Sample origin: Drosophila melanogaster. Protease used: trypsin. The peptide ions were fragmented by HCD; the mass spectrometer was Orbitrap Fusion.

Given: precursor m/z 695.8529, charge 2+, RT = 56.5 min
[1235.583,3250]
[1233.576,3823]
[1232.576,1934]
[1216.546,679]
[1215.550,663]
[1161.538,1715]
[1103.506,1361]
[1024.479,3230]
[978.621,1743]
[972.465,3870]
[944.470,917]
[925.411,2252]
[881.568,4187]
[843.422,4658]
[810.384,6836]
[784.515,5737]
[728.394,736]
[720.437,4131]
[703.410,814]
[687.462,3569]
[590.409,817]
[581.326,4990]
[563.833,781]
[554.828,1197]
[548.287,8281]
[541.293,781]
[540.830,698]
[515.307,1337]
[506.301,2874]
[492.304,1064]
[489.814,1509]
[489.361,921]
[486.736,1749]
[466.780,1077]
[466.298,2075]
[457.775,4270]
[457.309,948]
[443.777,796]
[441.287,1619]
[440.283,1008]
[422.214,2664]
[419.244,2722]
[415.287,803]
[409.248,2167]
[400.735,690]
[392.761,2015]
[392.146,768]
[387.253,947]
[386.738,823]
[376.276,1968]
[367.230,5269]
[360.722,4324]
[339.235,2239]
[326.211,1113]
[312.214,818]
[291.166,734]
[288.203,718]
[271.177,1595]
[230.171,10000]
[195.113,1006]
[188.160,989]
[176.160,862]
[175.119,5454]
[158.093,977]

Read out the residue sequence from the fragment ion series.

The precursor at m/z 695.8529, charge 2+, has a neutral mass of 1389.691 Da.

y series, reading in from the C-terminus, initial value water plus a proton (19.018):
y1 175.119: +156.101 = R
y2 288.203: +113.084 = L/I
y3 419.244: +131.041 = M
y4 548.287: +129.043 = E
y6 810.384: +262.097 = possibly D + F, or M + M (order not shown)
y7 925.411: +115.027 = D
y8 1024.479: +99.068 = V
From the last y ion to the whole peptide (MH+): 366.22 = H with the terminal +229.16

b-ion series, N-terminus onward, starting at 1.007 (a proton):
b1 367.230: +366.223 = H with the terminal +229.16
b2 466.298: +99.068 = V
b3 581.326: +115.028 = D
b4 728.394: +147.068 = F
b5 843.422: +115.028 = D
b6 972.465: +129.043 = E
b7 1103.506: +131.041 = M
Step from the last b ion to MH+ less water: 269.18 = possibly L/I + R (order not shown)

We match the spectrum to [TMT6plex]-HVDFDEMLR, calculated mass 1389.691 Da. These steps cannot tell L from I.

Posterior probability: 99%
Annotation:
y1-NH3+	158.093
y1+	175.119
tag ion	230.171
y2-NH3+	271.177
y2+	288.203
a1+	339.235
b1+	367.230
internal FDE	392.146
y3+	419.244
b5++	422.214
b2+	466.298
b6++	486.736
y4+	548.287
b3+	581.326
b4+	728.394
y6+	810.384
b5+	843.422
y7+	925.411
a6+	944.470
b6+	972.465
y8+	1024.479
b7+	1103.506